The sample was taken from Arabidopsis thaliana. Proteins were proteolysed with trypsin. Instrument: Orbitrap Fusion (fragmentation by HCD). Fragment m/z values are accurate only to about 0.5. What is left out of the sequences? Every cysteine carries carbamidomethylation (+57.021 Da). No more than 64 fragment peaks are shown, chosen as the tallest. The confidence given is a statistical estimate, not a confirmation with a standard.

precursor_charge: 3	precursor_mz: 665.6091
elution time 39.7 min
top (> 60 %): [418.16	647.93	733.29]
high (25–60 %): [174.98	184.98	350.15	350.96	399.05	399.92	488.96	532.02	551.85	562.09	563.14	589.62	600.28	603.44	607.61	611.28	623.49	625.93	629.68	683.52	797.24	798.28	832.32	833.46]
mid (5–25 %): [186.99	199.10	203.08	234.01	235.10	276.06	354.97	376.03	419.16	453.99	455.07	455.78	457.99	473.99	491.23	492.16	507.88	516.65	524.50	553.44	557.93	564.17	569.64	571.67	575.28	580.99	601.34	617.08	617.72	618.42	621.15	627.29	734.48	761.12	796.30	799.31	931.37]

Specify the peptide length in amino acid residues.
The peptide has 19 residues.

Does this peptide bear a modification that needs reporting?
No reportable modification.

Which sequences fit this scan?
DCESEEGGEAVVDEAPSSK, 0.99

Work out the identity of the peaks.
y2 (234.01), b2 (276.06), y4 (418.16), y4 M+1 (419.16), b4-H2O (473.99), y5 (488.96), b4 (492.16), y6 (618.42), b5 (621.15), y13(2+) (623.49), y7 (733.29), y7 M+1 (734.48), y16(2+) (796.30), y8 (832.32), y8 M+1 (833.46), y9 (931.37)

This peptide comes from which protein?
Transcription factor SPATULA (SPT, Q9FUA4), residues 166 to 184; the same sequence is also encoded elsewhere (other genes: 3).

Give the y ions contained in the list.
y2, y4, y5, y6, y7, y8, y9, y13 and y16.